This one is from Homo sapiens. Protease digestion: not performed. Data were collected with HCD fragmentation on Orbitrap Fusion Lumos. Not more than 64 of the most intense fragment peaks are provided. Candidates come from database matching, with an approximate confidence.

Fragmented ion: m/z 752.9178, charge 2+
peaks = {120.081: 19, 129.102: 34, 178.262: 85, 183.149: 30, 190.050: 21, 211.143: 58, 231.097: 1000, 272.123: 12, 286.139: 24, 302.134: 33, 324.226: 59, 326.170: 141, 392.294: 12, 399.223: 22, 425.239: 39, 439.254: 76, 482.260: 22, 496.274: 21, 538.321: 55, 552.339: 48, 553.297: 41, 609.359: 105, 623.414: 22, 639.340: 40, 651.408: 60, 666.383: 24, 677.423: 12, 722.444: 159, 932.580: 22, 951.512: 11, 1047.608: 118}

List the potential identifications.
LPIIDVAPLDVGAPD (99%)

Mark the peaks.
231.097 -> y2+, 302.134 -> y3+, 211.143 -> b2+, 324.226 -> b3+, 552.339 -> b5+, 651.408 -> b6+, 722.444 -> b7+, 932.580 -> b9+, 1047.608 -> b10+, 183.149 -> a2+, 623.414 -> a6+, 272.123 -> int. DVG, 286.139 -> int. DVA, 326.170 -> int. PLD, 399.223 -> int. IDVA, 425.239 -> int. PLDV, 439.254 -> int. PIID, 482.260 -> int. PLDVG, 538.321 -> int. PIIDV, 553.297 -> int. PLDVGA, 609.359 -> int. PIIDVA